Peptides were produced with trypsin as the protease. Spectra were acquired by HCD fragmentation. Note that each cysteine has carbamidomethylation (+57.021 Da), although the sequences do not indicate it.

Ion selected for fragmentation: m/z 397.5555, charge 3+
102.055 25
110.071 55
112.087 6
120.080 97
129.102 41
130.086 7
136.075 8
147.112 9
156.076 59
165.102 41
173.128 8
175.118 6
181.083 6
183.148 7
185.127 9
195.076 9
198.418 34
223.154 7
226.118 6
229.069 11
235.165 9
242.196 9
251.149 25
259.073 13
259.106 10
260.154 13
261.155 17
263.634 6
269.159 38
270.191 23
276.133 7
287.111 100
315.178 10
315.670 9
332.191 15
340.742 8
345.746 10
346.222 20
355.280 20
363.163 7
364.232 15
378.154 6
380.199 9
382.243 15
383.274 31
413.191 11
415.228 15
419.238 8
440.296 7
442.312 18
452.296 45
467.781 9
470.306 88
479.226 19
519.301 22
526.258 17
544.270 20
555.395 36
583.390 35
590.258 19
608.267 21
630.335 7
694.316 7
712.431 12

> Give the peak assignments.
470.31 b4, 452.30 b4-H2O, 129.10 y1-H2O, 555.40 a5, 583.39 b5, 383.27 b3, 102.06 E immonium, 270.19 b2, 608.27 y5, 355.28 a3, 544.27 y5-CH4SO, 479.23 y4, 590.26 y5-H2O, 442.31 a4, 261.16 y2, 332.19 y3, 415.23 y4-CH4SO, 712.43 b6, 147.11 y1, 242.20 a2, 130.09 y1-NH3, 112.09 R-NH3 immonium

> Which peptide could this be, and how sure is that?
RLLSLEM[+15.9949]ANK
Match confidence: 99%

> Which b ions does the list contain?
b2, b3, b4, b5 and b6.